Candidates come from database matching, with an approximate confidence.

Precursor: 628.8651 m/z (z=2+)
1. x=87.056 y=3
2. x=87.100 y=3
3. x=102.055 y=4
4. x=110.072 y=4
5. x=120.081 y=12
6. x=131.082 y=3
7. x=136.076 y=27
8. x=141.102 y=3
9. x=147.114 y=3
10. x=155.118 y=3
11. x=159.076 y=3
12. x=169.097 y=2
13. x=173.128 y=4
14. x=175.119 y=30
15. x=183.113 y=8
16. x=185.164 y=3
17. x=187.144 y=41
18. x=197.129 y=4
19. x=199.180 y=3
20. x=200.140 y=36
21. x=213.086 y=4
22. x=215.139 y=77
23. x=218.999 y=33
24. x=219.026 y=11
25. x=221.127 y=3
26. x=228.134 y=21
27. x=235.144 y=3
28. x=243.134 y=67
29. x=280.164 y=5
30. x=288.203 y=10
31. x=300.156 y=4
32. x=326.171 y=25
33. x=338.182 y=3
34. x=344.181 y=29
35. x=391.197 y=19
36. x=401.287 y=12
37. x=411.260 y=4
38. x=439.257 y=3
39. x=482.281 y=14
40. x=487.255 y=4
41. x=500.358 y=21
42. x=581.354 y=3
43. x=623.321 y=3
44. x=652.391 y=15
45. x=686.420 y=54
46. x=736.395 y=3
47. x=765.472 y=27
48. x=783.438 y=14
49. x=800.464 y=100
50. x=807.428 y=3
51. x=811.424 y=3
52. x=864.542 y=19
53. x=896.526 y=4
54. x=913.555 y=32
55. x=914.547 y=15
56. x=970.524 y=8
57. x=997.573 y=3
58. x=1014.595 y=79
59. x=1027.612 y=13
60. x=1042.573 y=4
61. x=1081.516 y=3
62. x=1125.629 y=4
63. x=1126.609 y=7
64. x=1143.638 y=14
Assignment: IETLNGEVIIR, almost certain
Mass error: +1.6 ppm
Explained intensity: 65%
Bonds covered: 9 of 10
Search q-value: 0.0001
Organism: Drosophila melanogaster
Order not shown by the fragments: G6-E7
Annotation: imm(N) (87.06), imm(E) (102.06), y1 (175.12), LN-CO internal (200.14), a2 (215.14), LN internal (228.13), b2 (243.13), y2 (288.20), b3-H2O (326.17), b3 (344.18), y3 (401.29), b4-H2O (439.26), y4 (500.36), y6 (686.42), y7-NH3 (783.44), y7 (800.46), y8-NH3 (896.53), y8 (913.56), y9-NH3 (997.57), y9 (1014.60), y10-H2O (1125.63), y10-NH3 (1126.61), y10 (1143.64)

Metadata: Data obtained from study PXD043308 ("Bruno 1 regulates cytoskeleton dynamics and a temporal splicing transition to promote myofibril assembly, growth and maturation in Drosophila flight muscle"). Derived from Drosophila melanogaster. Experimental condition: material: flight muscle. The protease used was trypsin. MS2 spectra: HCD, acquired on Q Exactive HF.